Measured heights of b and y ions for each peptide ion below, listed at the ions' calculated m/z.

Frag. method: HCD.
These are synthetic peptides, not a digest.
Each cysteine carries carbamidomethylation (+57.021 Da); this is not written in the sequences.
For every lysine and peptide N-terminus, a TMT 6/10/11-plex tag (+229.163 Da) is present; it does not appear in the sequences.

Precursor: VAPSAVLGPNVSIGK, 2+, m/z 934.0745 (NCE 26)
	329.2386 -> 44 <b1>
	376.2757 -> 11 <y1>
	400.2757 -> 100 <b2>
	433.2972 -> 31 <y2>
	497.3285 -> 2 <b3>
	546.3813 -> 10 <y3>
	584.3605 -> 6 <b4>
	633.4133 -> 25 <y4>
	655.3976 -> 19 <b5>
	732.4817 -> 5 <y5>
	734.4402 -> 19 <y13^2>
	754.4661 -> 45 <b6>
	769.9588 -> 23 <y14^2>
	867.5501 -> 51 <b7>
	924.5716 -> 31 <b8>
	943.5774 -> 30 <y7>
	1000.5989 -> 62 <y8>
	1113.6830 -> 39 <y9>
	1135.6672 -> 3 <b10>
	1212.7513 -> 16 <y10>
	1234.7357 -> 14 <b11>
	1283.7885 -> 5 <y11>
	1321.7677 -> 8 <b12>
	1370.8204 -> 3 <y12>
	1434.8518 -> 15 <b13>
	1467.8733 -> 73 <y13>
	1491.8733 -> 5 <b14>
	1538.9104 -> 31 <y14>

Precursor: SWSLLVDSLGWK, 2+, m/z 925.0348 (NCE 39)
	317.2022 -> 67 <b1>
	376.2757 -> 74 <y1>
	503.2816 -> 42 <b2>
	562.3550 -> 36 <y2>
	590.3136 -> 100 <b3>
	619.3765 -> 71 <y3>
	703.3976 -> 99 <b4>
	732.4606 -> 20 <y4>
	816.4817 -> 85 <b5>
	819.4926 -> 66 <y5>
	915.5501 -> 30 <b6>
	934.5195 -> 37 <y6>
	1030.5770 -> 59 <b7>
	1033.5880 -> 27 <y7>
	1117.6091 -> 23 <b8>
	1146.6720 -> 21 <y8>
	1230.6931 -> 6 <b9>
	1259.7561 -> 10 <y9>
	1287.7146 -> 12 <b10>
	1346.7881 -> 10 <y10>
	1473.7939 -> 2 <b11>
	1532.8674 -> 4 <y11>

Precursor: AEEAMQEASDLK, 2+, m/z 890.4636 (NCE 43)
	301.2073 -> 64 <b1>
	376.2757 -> 63 <y1>
	430.2499 -> 77 <b2>
	489.3598 -> 64 <y2>
	559.2925 -> 100 <b3>
	604.3867 -> 8 <y3>
	630.3297 -> 73 <b4>
	691.4188 -> 9 <y4>
	761.3701 -> 27 <b5>
	762.4559 -> 8 <y5>
	889.4287 -> 15 <b6>
	891.4985 -> 4 <y6>
	1018.4713 -> 12 <b7>
	1089.5084 -> 3 <b8>
	1150.5975 -> 2 <y8>
	1221.6346 -> 1 <y9>
	1291.5674 -> 4 <b10>

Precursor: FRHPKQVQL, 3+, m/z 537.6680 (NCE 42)
	132.1019 -> 57 <y1>
	260.1605 -> 24 <y2>
	267.1735 -> 67 <b2^2>
	335.7030 -> 26 <b3^2>
	359.2289 -> 19 <y3>
	377.2386 -> 60 <b1>
	384.2293 -> 17 <b4^2>
	533.3397 -> 100 <b2>
	562.8583 -> 33 <b5^2>
	617.8827 -> 29 <y8^2>
	626.8876 -> 57 <b6^2>
	670.3986 -> 86 <b3>
	676.4218 -> 26 <b7^2>
	767.4514 -> 21 <b4>
	941.5981 -> 74 <y6>
	1078.6571 -> 17 <y7>

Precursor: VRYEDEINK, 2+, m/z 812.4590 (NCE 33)
	329.2386 -> 5 <b1>
	376.2757 -> 24 <y1>
	485.3397 -> 9 <b2>
	490.3187 -> 15 <y2>
	603.4027 -> 16 <y3>
	648.3433 -> 5 <y8^2>
	732.4453 -> 72 <y4>
	777.4457 -> 16 <b4>
	847.4723 -> 17 <y5>
	892.4726 -> 100 <b5>
	1021.5152 -> 16 <b6>
	1134.5992 -> 7 <b7>
	1139.5781 -> 13 <y7>
	1248.6422 -> 9 <b8>

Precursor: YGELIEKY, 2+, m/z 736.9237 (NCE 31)
	393.2336 -> 40 <b1>
	450.2550 -> 11 <b2>
	539.3391 -> 57 <y2>
	579.2976 -> 67 <b3>
	646.3867 -> 100 <b7^2>
	668.3817 -> 55 <y3>
	692.3817 -> 58 <b4>
	781.4657 -> 45 <y4>
	805.4657 -> 57 <b5>
	894.5498 -> 58 <y5>
	934.5083 -> 62 <b6>
	1023.5924 -> 16 <y6>
	1080.6139 -> 85 <y7>

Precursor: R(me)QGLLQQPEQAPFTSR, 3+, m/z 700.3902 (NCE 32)
	262.1510 -> 3 <y2>
	264.6764 -> 2 <b2^2>
	304.1635 -> 6 <y5^2>
	349.7292 -> 3 <b4^2>
	363.1987 -> 3 <y3>
	400.2870 -> 1 <b1>
	406.2712 -> 8 <b5^2>
	470.3005 -> 44 <b6^2>
	510.2671 -> 3 <y4>
	516.7591 -> 26 <y9^2>
	534.3298 -> 100 <b7^2>
	582.8561 -> 3 <b8^2>
	607.3198 -> 36 <y5>
	647.3774 -> 20 <b9^2>
	678.3569 -> 20 <y6>
	698.4510 -> 4 <b4>
	701.3597 -> 2 <y12^2>
	711.4067 -> 22 <b10^2>
	746.9253 -> 21 <b11^2>
	806.4155 -> 22 <y7>
	811.5352 -> 7 <b5>
	868.9859 -> 5 <b13^2>
	935.4581 -> 13 <y8>
	939.5937 -> 16 <b6>
	963.0258 -> 3 <b15^2>
	1032.5109 -> 80 <y9>
	1067.6523 -> 17 <b7>
	1160.5695 -> 8 <y10>
	1288.6281 -> 3 <y11>
	1492.8434 -> 1 <b11>

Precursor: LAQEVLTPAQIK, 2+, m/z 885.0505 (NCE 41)
	343.2543 -> 58 <b1>
	376.2757 -> 55 <y1>
	414.2914 -> 45 <b2>
	489.3598 -> 27 <y2>
	542.3500 -> 43 <b3>
	617.4184 -> 15 <y3>
	671.3926 -> 100 <b4>
	688.4555 -> 7 <y4>
	770.4610 -> 58 <b5>
	785.5082 -> 55 <y5>
	883.5450 -> 33 <b6>
	886.5559 -> 12 <y6>
	984.5927 -> 16 <b7>
	999.6400 -> 6 <y7>
	1098.7084 -> 2 <y8>
	1152.6826 -> 2 <b9>
	1227.7510 -> 1 <y9>

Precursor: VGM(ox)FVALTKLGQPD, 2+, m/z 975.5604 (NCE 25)
	231.0975 -> 3 <y2>
	329.2386 -> 8 <b1>
	711.4332 -> 8 <b9^2>
	767.9752 -> 13 <b10^2>
	779.4323 -> 5 <b5>
	796.4860 -> 5 <b11^2>
	860.5152 -> 100 <b12^2>
	886.5195 -> 3 <y6>
	909.0416 -> 3 <b13^2>
	963.5535 -> 3 <b7>
	987.5672 -> 5 <y7>
	1171.6884 -> 5 <y9>